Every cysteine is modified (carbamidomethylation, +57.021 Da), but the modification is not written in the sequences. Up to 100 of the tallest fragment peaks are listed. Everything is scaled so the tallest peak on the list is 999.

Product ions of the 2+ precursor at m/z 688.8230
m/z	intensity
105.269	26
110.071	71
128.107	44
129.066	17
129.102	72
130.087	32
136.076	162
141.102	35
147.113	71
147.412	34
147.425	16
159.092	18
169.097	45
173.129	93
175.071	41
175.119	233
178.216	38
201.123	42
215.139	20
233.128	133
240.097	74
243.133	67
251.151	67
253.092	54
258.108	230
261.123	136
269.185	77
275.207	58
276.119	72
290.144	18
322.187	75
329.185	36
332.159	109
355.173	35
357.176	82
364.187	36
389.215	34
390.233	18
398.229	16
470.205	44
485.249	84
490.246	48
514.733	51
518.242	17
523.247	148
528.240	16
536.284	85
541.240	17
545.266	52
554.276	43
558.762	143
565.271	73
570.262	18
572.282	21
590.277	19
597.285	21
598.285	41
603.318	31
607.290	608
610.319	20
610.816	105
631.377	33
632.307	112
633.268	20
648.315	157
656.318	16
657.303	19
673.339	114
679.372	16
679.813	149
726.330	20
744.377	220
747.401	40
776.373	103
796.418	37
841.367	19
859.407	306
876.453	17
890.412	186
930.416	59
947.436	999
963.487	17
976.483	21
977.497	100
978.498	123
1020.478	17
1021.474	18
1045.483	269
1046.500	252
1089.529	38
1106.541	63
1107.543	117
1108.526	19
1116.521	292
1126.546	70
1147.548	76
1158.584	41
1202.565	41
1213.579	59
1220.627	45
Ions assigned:
- y_1, 175.119
- y_2, 290.144
- y_3, 389.215
- y_4, 536.284
- y_5, 673.339
- y_6, 744.377
- y_7, 859.407
- y_8, 1045.483
- y_8^2, 523.247
- y_9, 1116.521
- y_9^2, 558.762
- y_10, 1213.579
- y_10^2, 607.290
- b_2, 261.123
- b_3, 332.159
- b_4, 518.242
- b_5, 633.268
- b_7, 841.367
- y_5-NH3, 656.318
- y_6-NH3^2, 364.187
- y_8-NH3^2, 514.733
- y_10-H2O^2, 598.285
- a_2, 233.128
- a_4, 490.246
- precursor-H2O^2, 679.813
- int. PA-CO, 141.102
- int. PA, 169.097
- int. PAW, 355.173
- int. PAWD, 470.205
- int. PAWDA, 541.240
- imm. H, 110.071
- imm. Y, 136.076
- imm. W, 159.092
- y_8 M+1, 1046.500
Possible identities: {"YPAWDAHFVDR": "99%"}
Chemical formula: C65H85N17O17
Precursor mass error: +0.4 ppm

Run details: Conditions of this sample: run type: standard; material: synthetic tryptic peptide pool. Precursors were fragmented using HCD; instrument: Orbitrap Fusion ETD. Sample: chemically synthesised peptides.